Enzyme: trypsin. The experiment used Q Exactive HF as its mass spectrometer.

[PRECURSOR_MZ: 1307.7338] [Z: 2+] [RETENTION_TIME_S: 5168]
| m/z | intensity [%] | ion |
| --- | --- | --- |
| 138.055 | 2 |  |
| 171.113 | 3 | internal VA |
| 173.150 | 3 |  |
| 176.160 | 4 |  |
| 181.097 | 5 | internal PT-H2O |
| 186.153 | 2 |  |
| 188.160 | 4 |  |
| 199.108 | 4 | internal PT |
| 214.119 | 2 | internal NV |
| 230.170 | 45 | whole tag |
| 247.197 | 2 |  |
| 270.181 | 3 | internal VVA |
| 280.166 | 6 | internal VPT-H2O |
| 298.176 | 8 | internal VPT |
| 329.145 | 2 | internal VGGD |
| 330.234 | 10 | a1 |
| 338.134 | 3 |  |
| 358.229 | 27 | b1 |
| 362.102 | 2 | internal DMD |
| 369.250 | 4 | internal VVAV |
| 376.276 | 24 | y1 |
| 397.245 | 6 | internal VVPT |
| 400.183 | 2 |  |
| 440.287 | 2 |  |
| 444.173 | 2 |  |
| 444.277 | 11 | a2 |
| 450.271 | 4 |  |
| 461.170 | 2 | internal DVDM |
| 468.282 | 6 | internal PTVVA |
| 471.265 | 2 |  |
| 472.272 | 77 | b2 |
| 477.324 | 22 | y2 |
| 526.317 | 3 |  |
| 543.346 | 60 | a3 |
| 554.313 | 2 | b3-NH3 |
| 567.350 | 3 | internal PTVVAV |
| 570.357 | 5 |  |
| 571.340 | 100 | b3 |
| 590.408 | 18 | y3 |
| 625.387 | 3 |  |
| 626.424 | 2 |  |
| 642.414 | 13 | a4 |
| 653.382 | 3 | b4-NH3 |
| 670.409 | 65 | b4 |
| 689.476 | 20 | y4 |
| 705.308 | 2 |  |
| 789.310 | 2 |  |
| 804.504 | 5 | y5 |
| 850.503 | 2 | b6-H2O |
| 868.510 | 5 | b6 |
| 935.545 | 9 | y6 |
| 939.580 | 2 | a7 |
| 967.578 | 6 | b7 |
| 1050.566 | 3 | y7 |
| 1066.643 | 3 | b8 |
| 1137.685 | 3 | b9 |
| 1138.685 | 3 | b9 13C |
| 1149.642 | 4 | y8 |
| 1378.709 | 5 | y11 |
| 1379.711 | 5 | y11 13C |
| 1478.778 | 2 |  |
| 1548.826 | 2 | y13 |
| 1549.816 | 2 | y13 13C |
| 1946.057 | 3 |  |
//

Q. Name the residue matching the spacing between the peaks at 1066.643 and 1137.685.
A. The distance between the peaks is 71.042, which fits the residue mass of alanine (A), 71.037.

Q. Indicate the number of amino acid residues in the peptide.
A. It contains 21 residues.

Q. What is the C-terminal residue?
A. The residue is lysine (K).

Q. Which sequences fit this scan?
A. {"(tmt)-QNVVPTVVAVGGDVDMDVLTK(tmt)": "99%"}